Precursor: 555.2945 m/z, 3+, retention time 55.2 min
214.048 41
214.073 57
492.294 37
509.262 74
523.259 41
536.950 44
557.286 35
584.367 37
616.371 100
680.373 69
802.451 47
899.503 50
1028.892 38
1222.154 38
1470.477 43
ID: SHGLQNQPWQK[Lactyl]LR
Reliability: weak, 40%
Alternatives: none of these (weak, 60%)
Explained peaks:
m/z 523.259: b5
m/z 616.371: y4
m/z 802.451: y5
m/z 899.503: y6

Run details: The sample originates from Homo sapiens. Recorded for this sample: strain: HepG2; material: cells; health: hepatoblastoma; genotype: SIRT1 knockout; extract: lysine lactylation peptide enrichment (pan anti-Kla). For digestion, trypsin was used. Fragmentation by HCD; spectra measured on Q Exactive HF.